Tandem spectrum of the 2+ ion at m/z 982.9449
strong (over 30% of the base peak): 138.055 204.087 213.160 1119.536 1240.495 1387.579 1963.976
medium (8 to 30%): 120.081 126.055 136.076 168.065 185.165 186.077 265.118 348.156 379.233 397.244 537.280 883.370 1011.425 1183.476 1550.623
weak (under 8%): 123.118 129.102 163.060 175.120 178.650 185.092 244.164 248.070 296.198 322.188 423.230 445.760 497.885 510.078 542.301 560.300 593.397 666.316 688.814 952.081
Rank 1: VLTTYFGGDQGC(+57.02)ENTFR
Confidence: 0.99
PTMs: carbamidomethylation on C12; Precursor error: +0.9 ppm; Measured neutral mass: 1963.875 Da; Order taken from the database: V1-L2, G8-D9, G11-C12
Matched peaks:
* 120.081 = imm F
* 136.076 = imm Y
* 175.120 = y1
* 185.165 = a2
* 213.160 = b2
* 265.118 = internal TY
* 296.198 = b3-H2O
* 322.188 = y2
* 397.244 = b4-H2O
* 423.230 = y3
* 537.280 = y4
* 560.300 = b5-H2O
* 666.316 = y5
* 883.370 = y7
* 1011.425 = y8
* 1183.476 = y10
* 1240.495 = y11
* 1387.579 = y12
* 1550.623 = y13

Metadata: Sample origin: Trypanosoma brucei. Proteolysis was carried out with trypsin. The instrument was Q Exactive. These are deconvoluted peaks, so an ion of higher charge, the precursor included, can appear at its 1+ m/z.